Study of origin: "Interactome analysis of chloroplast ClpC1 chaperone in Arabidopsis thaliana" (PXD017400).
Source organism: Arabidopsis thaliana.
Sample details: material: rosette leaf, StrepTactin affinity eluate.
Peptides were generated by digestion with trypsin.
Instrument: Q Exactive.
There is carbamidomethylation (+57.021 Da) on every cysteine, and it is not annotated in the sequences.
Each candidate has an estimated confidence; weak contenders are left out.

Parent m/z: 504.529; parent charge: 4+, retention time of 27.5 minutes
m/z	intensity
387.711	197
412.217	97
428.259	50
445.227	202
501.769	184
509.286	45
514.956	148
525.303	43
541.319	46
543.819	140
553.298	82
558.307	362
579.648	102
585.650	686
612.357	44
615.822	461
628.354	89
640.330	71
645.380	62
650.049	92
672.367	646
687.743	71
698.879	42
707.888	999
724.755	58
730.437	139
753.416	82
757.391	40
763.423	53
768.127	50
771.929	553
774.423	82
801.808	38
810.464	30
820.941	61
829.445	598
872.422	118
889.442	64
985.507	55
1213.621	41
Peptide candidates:
* FLPDKAIDLIDEAGSRVR (prob. 99%)
Molecular formula: C89H147N25O28
Monoisotopic mass: 2014.0847 Da
Share of listed intensity explained: 86%
Bonds covered: 11 of 17
Order not shown by the fragments: F1-L2, A13-R18
Identified fragments:
387.711	y7^2
412.217	internal PDKA
445.227	y8^2
501.769	y9^2
514.956	y14^3
525.303	internal PDKAI
553.298	y15^3
558.307	y10^2
585.650	y16^3
615.822	y11^2
628.354	y6-NH3
640.330	internal PDKAID
645.380	y6
672.367	b6
698.879	y13-H2O^2
707.888	y13^2
757.391	y7-NH3
763.423	y14-NH3^2
771.929	y14^2
774.423	y7
820.941	y15-NH3^2
829.445	y15^2
872.422	y8-NH3
889.442	y8
985.507	y9-NH3
1213.621	y11-NH3